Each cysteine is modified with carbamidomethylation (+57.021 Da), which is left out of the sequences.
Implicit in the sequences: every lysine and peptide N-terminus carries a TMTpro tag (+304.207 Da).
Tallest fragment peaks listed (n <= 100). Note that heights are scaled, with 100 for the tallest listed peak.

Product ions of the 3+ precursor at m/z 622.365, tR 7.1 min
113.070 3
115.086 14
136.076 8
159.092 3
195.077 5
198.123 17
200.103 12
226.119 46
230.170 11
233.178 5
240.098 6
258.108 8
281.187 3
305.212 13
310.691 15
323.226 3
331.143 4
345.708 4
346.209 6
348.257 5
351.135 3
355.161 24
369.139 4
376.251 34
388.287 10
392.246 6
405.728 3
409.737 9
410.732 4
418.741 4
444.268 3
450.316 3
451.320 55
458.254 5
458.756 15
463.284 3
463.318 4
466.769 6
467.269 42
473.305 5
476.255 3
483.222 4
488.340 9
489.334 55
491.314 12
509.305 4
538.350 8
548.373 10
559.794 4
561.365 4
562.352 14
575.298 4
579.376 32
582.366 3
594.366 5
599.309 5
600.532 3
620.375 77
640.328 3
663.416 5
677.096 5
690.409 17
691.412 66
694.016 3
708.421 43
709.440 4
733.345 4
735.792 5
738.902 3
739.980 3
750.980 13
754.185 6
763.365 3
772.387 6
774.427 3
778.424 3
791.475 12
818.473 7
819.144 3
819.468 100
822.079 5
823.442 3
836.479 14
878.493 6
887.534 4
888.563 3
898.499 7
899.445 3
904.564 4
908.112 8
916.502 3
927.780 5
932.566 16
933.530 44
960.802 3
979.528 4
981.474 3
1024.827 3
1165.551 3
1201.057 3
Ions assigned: y1 = 451.320; y2 = 579.376; y3 = 708.421; y4 = 836.479; y4^2 = 418.741; y5 = 933.530; y5^2 = 467.269; b1 = 376.251; b2 = 489.334; b3 = 620.375; b4 = 691.412; b5 = 819.468; y2-H2O = 561.365; y2-NH3 = 562.352; y3-H2O = 690.409; y3-H2O^2 = 345.708; y4-H2O = 818.473; y4-H2O^2 = 409.737; y5-NH3 = 916.502; y5-NH3^2 = 458.756; a1 = 348.257; a4 = 663.416; a5 = 791.475; internal PQ-CO = 198.123; internal AQ = 200.103; internal PQ = 226.119; internal QE-H2O = 240.098; internal QE = 258.108; internal MAQ = 331.143; internal PQE = 355.161; internal PQEQ = 483.222; intact tag = 305.212
ID: AIMAQLPQEQK (very strong, 99%)
Mods: only the fixed ones
Elemental formula: C70[13C]14H143N17[15N]4O23S
Calculated monoisotopic mass: 1864.0737 Da
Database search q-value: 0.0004
Order not fixed by the main ion series: none

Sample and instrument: The sample under study is from Homo sapiens. Experimental condition: run type: fraction series; material: spinal cord tissue; extract: high-pH reversed-phase peptide fraction; fraction: 05. Peptides were generated by digestion with trypsin. MS2 spectra: HCD, acquired on Orbitrap Astral.